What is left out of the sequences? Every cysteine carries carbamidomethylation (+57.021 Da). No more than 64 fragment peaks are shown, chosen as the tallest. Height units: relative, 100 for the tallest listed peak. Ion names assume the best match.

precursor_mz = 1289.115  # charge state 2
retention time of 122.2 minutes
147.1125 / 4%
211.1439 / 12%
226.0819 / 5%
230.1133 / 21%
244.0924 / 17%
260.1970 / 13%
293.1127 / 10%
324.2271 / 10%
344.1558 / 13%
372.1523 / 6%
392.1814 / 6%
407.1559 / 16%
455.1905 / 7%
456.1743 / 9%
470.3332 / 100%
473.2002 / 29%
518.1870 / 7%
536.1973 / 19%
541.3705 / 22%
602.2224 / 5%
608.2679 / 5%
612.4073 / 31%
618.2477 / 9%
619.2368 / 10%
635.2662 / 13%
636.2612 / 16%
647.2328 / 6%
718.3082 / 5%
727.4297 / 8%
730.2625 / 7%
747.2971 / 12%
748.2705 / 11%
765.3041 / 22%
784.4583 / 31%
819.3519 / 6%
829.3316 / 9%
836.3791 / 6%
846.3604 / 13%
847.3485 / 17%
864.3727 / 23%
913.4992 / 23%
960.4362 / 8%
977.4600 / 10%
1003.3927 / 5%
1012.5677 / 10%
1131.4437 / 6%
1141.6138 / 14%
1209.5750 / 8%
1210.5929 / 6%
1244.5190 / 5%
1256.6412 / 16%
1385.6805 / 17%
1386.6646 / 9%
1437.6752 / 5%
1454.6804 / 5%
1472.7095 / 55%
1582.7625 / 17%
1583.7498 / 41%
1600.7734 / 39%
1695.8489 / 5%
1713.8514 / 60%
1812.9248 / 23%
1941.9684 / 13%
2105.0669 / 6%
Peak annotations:
y1 147.1125
int. PL 211.1439
int. NE-H2O 226.0819
b2 230.1133
int. NE 244.0924
y2 260.1970
int. EY 293.1127
int. PLL 324.2271
b3 344.1558
int. QNE 372.1523
int. YEV 392.1814
int. NEY 407.1559
b4-H2O 455.1905
b4-NH3 456.1743
y4 470.3332
b4 473.2002
int. NEYE 536.1973
y5 541.3705
a5 608.2679
y6 612.4073
b5-H2O 618.2477
b5-NH3 619.2368
b5 636.2612
y7 727.4297
b6-H2O 747.2971
b6-NH3 748.2705
b6 765.3041
y8 784.4583
a7 836.3791
b7-H2O 846.3604
b7-NH3 847.3485
b7 864.3727
y9 913.4992
b8-NH3 960.4362
b8 977.4600
y10 1012.5677
y11 1141.6138
y12 1256.6412
y13 1385.6805
y14 1472.7095
y15-H2O 1582.7625
y15-NH3 1583.7498
y15 1600.7734
y16-H2O 1695.8489
y16 1713.8514
y17 1812.9248
y18 1941.9684
Ranked matches: {"TQNEYEVIQSEDEVEGDAAPLLK": 0.99}
PTMs: none | Monoisotopic mass: 2576.2130 Da | Bonds covered: 20 of 22 | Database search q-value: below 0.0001 | Protein's organism: Bdellovibrio bacteriovorus | Residues whose order the peaks leave open: T1-Q2, P20-L21

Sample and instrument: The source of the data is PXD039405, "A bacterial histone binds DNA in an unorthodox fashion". Experimental condition: organism: Bdellovibrio bacteriovorus; material: cells; extract: whole cell extract; method: Q Exactive, HCD, 120 min gradient. Cleavage enzyme: trypsin. Fragmentation method: HCD.